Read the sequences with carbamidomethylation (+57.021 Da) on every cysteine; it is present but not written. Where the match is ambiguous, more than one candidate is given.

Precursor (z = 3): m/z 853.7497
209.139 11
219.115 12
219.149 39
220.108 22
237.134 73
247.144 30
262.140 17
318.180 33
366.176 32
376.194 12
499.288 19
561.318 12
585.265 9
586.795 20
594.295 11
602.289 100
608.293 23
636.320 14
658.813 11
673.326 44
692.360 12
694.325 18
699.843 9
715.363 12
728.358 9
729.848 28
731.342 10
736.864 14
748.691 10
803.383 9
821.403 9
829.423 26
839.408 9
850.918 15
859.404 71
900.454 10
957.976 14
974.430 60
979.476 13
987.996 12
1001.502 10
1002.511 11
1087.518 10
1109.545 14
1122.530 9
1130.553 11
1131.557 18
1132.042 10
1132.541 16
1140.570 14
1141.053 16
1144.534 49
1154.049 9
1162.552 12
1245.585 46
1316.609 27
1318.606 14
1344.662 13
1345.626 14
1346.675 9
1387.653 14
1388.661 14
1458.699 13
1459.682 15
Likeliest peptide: VHELK(+43.01)EHNGQVTGIDWAPESNR
Match confidence: 75%
Also possible: (+43.01)-VHELKEHNGQVTGIDWAPESNR 20%
Protein match: Actin-related protein 2/3 complex subunit 1B (ARPC1B, O15143)
Protein positions: 45-66
Taxon: Homo sapiens
Identified fragments (best match): a2 at 209.139, b2 at 237.134, b3 at 366.176, y3 at 376.194, y5-17 at 585.265, y5 at 602.289, b10^2 at 608.293, y6 at 673.326, b12-17^2 at 699.843, b13^2 at 736.864, b15^2 at 850.918, y7 at 859.404, y8 at 974.430, b17^2 at 979.476, b9 at 1087.518, y10 at 1144.534, y11 at 1245.585, y12 at 1344.662
Probable co-eluting peptide: VFAAGEETAHMSLVDK, charge 2, m/z 852.92; its peaks: b2 at 247.144, y2 at 262.140, b3 at 318.180, y6 at 692.360, y7 at 829.423, y8 at 900.454, y9 at 1001.502, y10 at 1130.553, y12 at 1316.609, y13 at 1387.653

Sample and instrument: This one is from Homo sapiens. Conditions of this sample: strain: LoVo. Digestion protease: trypsin. Peptides were fragmented with HCD.